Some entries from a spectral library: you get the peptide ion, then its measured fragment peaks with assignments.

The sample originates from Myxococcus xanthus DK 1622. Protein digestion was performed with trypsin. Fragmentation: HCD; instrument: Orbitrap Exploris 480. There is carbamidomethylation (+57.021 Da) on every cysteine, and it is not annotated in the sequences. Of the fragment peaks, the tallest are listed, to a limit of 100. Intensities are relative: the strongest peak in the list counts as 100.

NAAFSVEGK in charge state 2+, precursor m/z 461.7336
257.124 31 b3
272.139 1
286.139 1 int(VEG)
288.134 5 int(AFS-H2O)
297.154 1
298.141 1
300.134 7
306.144 5 int(AFS)
315.166 21 y3-H2O
318.146 1
333.177 29 y3
359.169 1
359.210 1
360.190 2 y7-H2O++
373.174 1 int(SVEG)
374.188 3
387.164 2 b4-NH3
387.201 4
404.197 1 b4
405.225 1
409.706 14
414.699 5
415.212 2
423.702 1
424.210 1
426.198 1
430.221 1
432.245 20 y4
435.222 1
435.702 1
444.216 2
444.709 16
452.729 3 parent-H2O++
453.223 5 parent-NH3++
458.244 1
486.233 1
501.264 3 y5-H2O
506.262 1
516.236 2
519.277 52 y5
534.256 3
538.235 1
569.296 2
569.820 1
576.319 1
579.272 1
584.785 1
615.277 1
648.335 4 y6-H2O
666.346 77 y6
676.330 1
690.339 2
691.347 4
706.362 1
719.373 3 y7-H2O
728.383 6
729.374 2
737.382 100 y7
747.363 2
780.394 1
790.411 1 y8-H2O
800.395 2
808.419 14 y8
818.404 29
Confidence in the match: 0.99